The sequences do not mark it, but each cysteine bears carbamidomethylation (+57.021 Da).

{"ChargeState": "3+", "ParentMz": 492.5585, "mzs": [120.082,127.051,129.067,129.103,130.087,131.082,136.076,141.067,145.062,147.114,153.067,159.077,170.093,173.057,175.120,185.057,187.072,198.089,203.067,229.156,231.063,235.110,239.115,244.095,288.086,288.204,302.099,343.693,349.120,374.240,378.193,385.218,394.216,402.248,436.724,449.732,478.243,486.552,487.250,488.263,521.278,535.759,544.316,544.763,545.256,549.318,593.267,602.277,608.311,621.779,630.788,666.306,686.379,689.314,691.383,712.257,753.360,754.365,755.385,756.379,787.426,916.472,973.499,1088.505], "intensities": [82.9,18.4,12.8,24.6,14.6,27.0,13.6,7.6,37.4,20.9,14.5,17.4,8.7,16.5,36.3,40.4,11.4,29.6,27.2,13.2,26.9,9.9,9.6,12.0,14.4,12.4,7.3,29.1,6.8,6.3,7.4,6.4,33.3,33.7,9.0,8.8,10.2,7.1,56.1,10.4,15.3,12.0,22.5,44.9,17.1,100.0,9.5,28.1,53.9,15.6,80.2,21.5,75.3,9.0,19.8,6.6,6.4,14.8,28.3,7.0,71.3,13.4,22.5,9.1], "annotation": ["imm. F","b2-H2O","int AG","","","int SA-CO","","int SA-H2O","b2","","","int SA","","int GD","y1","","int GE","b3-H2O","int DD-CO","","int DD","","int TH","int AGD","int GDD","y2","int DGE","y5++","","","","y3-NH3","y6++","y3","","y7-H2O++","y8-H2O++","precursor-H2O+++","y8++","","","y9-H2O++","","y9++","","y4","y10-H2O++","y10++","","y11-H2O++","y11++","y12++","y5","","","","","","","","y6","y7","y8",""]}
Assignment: GSAGDDGETHFNLR
ID confidence: 0.99
Not ruled out: none
Modified residues: none
Chemical formula: C60H90N20O24
Calculated monoisotopic mass: 1474.6437 Da
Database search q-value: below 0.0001

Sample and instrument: The biological material was derived from Arabidopsis thaliana. Experimental condition: strain: Col-0; genotype: wild type; material: seedlings (cotyledons); treatment: lincomycin; time: 6 days after sowing; extract: soluble protein fraction. Protease used: trypsin. Spectra were acquired on Q Exactive.